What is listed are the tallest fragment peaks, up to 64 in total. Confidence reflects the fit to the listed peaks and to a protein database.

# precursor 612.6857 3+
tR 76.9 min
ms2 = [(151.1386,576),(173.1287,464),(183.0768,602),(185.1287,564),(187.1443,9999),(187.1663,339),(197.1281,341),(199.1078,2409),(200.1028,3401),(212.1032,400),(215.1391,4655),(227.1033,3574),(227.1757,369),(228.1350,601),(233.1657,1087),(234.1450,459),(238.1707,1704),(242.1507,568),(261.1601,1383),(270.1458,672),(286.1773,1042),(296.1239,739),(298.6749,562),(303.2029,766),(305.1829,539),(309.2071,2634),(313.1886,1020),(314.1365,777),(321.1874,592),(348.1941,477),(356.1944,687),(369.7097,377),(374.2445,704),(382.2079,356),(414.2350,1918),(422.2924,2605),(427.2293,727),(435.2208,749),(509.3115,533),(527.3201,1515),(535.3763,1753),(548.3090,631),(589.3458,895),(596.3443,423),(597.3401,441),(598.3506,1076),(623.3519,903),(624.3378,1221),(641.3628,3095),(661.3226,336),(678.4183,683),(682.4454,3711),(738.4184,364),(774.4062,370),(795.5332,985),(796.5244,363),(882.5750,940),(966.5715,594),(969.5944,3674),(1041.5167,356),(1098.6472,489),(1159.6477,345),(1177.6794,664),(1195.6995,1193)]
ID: TLAQLNPESSLFIIASK(+4.03)
Assignment confidence: 99%
Precursor mass error: +0.6 ppm
Explained intensity: 87%
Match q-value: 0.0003
From protein: Glucose-6-phosphate isomerase (GPI, P06744)
Taxon: Homo sapiens
Measured neutral mass: 1835.035 Da
Explained peaks: 151.1386 = y_1, 185.1287 = internal LA, 187.1443 = a_2, 197.1281 = b_2-H2O, 199.1078 = internal PE-CO, 200.1028 = internal AQ, 212.1032 = internal NP, 215.1391 = b_2, 227.1033 = internal PE, 227.1757 = internal II, 228.1350 = internal LN, 233.1657 = internal LF-CO, 238.1707 = y_2, 242.1507 = internal QL, 261.1601 = internal LF, 286.1773 = b_3, 296.1239 = internal PES-H2O, 309.2071 = y_3, 313.1886 = internal LAQ, 314.1365 = internal PES, 348.1941 = internal SLF, 356.1944 = internal QLN, 374.2445 = internal LFI, 414.2350 = b_4, 422.2924 = y_4, 427.2293 = internal AQLN, 509.3115 = b_5-H2O, 527.3201 = b_5, 535.3763 = y_5, 589.3458 = y_11-H2O^2, 598.3506 = y_11^2, 623.3519 = b_6-H2O, 624.3378 = b_6-NH3, 641.3628 = b_6, 661.3226 = internal PESSLF, 682.4454 = y_6, 738.4184 = b_7, 795.5332 = y_7, 882.5750 = y_8, 969.5944 = y_9, 1041.5167 = b_10, 1098.6472 = y_10, 1177.6794 = y_11-H2O, 1195.6995 = y_11

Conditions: This sample is of Homo sapiens origin. Conditions of this sample: strain: HAP1; material: cells; dose: 5 µM; time: 4 hours; extract: diGly (ubiquitin remnant) peptide enrichment. The protease used was trypsin. Acquisition details: instrument Q Exactive Plus, fragmentation HCD.